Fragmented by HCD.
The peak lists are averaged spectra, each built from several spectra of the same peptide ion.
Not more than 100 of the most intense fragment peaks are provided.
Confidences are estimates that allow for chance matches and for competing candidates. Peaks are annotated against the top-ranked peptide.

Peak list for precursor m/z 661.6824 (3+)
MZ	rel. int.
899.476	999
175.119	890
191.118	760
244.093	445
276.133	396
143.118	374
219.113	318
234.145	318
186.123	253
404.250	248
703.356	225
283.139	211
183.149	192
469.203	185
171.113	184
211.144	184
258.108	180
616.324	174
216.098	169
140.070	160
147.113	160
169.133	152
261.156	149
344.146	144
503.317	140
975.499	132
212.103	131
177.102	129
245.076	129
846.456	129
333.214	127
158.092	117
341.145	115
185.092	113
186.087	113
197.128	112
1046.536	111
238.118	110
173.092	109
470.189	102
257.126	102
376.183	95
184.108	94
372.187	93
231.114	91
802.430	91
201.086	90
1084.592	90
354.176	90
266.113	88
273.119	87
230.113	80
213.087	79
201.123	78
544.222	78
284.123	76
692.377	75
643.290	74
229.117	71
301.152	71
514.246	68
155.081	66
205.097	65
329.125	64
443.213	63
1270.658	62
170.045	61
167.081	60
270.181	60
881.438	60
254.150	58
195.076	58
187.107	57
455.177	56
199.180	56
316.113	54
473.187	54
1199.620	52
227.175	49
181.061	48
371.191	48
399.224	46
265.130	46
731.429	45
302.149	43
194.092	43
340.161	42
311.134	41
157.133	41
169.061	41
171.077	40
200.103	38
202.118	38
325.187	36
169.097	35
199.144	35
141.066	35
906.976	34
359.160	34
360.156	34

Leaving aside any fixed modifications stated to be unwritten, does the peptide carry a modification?
Yes; carbamidomethylation on C16.

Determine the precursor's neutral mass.
The m/z less the proton mass (1.00728), all multiplied by 3, is 1982.025 Da.

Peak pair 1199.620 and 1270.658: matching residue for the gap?
Taking the difference yields 71.038, in agreement with alanine (A), residue mass 71.037.

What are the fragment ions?
158.09 → y(1)-NH3
175.12 → y(1)
202.12 → a(2)
212.10 → b(2)-H2O
213.09 → b(2)-NH3
230.11 → b(2)
244.09 → int ADG
258.11 → int AGE
283.14 → b(3)-H2O
284.12 → b(3)-NH3
301.15 → b(3)
329.13 → int PC[+57.0215]A
340.16 → b(4)-H2O
341.15 → b(4)-NH3
359.16 → int TAGE
371.19 → int AGEI
372.19 → int ADGK
469.20 → b(5)-H2O
470.19 → b(5)-NH3
616.32 → y(5)
692.38 → y(13)^2
703.36 → y(6)
802.43 → y(7)
881.44 → b(9)-H2O
1199.62 → y(11)
1270.66 → y(12)

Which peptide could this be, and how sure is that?
QTAGEILADGKPVSPC[+57.0215]ALR
Estimated probability: 99%
Could also be: none

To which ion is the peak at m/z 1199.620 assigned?
Ion: y(11). m/z: 1199.620. Corresponds to the last 11 residues (DGKPVSPCALR), charge 1+.

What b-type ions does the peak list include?
b2 and b3.

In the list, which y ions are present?
y1, y5, y6, y7, y11, y12 and y13.

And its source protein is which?
Nickel import ATP-binding protein NikD (nikD, P33593), residues 59 to 77.